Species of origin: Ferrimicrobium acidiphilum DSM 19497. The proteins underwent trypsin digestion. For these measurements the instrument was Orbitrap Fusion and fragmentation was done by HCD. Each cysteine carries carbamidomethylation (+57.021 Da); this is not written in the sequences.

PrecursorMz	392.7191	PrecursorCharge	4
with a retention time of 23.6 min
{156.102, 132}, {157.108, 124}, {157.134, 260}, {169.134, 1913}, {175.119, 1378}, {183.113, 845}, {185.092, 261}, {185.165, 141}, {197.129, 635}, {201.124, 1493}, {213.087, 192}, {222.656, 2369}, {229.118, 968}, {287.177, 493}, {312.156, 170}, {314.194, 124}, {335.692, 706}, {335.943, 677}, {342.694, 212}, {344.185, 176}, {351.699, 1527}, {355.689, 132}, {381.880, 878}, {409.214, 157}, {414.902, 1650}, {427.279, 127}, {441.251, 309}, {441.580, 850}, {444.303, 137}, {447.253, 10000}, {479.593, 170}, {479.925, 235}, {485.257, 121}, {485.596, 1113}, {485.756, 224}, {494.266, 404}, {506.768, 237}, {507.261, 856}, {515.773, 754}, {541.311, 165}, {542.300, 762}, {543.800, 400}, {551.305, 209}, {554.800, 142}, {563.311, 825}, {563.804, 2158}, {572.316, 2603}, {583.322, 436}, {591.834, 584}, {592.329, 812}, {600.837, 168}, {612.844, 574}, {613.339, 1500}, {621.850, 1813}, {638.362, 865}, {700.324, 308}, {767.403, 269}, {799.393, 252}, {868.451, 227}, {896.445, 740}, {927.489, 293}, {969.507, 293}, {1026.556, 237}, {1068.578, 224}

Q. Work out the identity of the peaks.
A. [(175.119, "y1"), (444.303, "y3"), (222.656, "y3^2"), (287.177, "y4^2"), (351.699, "y5^2"), (409.214, "y6^2"), (515.773, "y8^2"), (344.185, "y8^3"), (572.316, "y9^2"), (381.880, "y9^3"), (621.850, "y10^2"), (414.902, "y10^3"), (447.253, "y11^3"), (335.692, "y11^4"), (485.596, "y12^3"), (229.118, "b2"), (157.108, "y1-H2O"), (314.194, "y2-NH3"), (427.279, "y3-NH3"), (342.694, "y5-H2O^2"), (506.768, "y8-H2O^2"), (507.261, "y8-NH3^2"), (563.311, "y9-H2O^2"), (563.804, "y9-NH3^2"), (612.844, "y10-H2O^2"), (613.339, "y10-NH3^2"), (201.124, "a2"), (169.134, "PV-CO internal"), (185.092, "DP-CO internal"), (197.129, "PV internal"), (213.087, "DP internal"), (312.156, "DPV internal"), (638.362, "PVIGRD internal"), (335.943, "y11^4 iso1")]

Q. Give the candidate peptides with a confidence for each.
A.
1) IDPVIGRDEEIRR, 99%